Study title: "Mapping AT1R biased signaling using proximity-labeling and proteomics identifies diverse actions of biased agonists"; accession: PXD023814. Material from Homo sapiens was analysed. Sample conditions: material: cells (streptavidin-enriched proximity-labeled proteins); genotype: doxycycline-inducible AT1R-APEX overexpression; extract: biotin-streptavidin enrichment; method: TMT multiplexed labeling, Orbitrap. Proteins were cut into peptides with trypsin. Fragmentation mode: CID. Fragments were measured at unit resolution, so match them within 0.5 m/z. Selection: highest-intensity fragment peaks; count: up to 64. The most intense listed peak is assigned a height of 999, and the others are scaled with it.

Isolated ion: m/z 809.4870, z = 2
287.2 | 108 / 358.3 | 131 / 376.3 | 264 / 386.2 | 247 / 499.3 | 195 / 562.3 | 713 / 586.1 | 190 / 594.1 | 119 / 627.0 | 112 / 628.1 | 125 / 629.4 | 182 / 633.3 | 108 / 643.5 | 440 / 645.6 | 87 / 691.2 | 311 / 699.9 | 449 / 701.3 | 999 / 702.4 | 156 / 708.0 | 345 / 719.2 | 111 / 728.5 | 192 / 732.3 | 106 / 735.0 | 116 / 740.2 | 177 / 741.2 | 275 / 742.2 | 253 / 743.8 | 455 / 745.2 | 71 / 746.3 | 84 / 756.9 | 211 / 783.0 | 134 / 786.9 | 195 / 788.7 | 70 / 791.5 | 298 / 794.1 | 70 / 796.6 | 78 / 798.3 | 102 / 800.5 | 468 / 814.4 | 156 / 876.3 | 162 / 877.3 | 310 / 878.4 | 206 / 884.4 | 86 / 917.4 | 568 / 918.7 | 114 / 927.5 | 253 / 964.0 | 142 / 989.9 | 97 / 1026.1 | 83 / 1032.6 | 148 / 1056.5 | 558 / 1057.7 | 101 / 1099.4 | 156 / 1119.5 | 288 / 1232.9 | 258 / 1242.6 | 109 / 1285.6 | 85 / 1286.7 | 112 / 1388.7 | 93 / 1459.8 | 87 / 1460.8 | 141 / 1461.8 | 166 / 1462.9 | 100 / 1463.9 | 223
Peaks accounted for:
376.3,y1 +K[TMT6plex]
562.3,y2 +W
691.2,y3 +E
917.4,y5 +IL
1032.6,y6 +D
1119.5,y7 +S
1232.9,y8 +I
287.2,b1 +[TMT6plex]-G
386.2,b2 +V
499.3,b3 +I
586.1,b4 +S
701.3,b5 +D
814.4,b6 +I
927.5,b7 +L
1056.5,b8 +E
1242.6,b9 +W
796.6,b6-H2O
358.3,a2 or y1-H2O
800.5,precursor-H2O++
702.4,b5 iso1
1057.7,b8 iso1
Best candidate: [TMT6plex]-GVISDILEWK[TMT6plex], firm
Elemental formula: C70[13C]8H126N14[15N]2O20
Theoretical neutral mass: 1616.9543 Da
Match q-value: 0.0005
Species: Homo sapiens